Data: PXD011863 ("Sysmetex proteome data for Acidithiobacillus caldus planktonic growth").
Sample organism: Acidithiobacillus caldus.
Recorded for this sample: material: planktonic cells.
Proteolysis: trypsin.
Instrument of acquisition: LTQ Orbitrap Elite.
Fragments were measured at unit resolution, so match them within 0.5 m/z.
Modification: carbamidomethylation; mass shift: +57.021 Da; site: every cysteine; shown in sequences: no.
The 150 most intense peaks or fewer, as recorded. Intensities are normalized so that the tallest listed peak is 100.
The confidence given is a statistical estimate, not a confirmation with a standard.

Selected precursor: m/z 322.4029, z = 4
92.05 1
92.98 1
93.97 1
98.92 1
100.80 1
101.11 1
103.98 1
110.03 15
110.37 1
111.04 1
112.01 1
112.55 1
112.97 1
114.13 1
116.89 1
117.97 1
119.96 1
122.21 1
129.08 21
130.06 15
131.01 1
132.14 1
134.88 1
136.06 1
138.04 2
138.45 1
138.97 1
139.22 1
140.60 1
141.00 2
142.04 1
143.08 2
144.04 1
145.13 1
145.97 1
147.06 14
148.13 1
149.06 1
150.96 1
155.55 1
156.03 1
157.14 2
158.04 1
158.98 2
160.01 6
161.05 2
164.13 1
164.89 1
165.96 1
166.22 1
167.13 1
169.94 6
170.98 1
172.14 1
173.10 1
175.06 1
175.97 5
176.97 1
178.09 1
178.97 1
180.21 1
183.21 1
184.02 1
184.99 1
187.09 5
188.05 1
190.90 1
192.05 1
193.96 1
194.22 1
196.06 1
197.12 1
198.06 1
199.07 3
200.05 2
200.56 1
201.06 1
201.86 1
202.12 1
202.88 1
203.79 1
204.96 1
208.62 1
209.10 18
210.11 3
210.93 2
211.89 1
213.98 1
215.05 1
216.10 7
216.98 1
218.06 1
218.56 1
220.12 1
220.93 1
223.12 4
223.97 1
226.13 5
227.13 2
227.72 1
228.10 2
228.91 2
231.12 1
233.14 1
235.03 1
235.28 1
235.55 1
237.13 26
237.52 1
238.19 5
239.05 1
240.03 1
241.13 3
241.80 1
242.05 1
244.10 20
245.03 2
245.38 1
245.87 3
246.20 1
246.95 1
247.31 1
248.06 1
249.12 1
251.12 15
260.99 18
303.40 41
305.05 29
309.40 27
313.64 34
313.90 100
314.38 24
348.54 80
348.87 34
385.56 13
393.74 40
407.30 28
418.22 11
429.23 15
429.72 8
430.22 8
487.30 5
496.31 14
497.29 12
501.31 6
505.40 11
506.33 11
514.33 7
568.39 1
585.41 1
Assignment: NEADASMHGARK [confident, 99%]
Mods: none
Chemical formula: C50H83N19O19S
Precursor error: -0.7 ppm
Matched intensity: 30%
Cleavages seen: 5 of 11
Measured neutral mass: 1285.582 Da
What each peak is:
| m/z | ion |
|---|---|
| 147.06 | y1 |
| 303.40 | y2 |
| 393.74 | y7^2 |
| 429.72 | y8^2 |
| 348.54 | y10^3 |
| 244.10 | b2 |
| 501.31 | b5 |
| 129.08 | y1-H2O |
| 226.13 | b2-H2O |
| 110.03 | immonium H |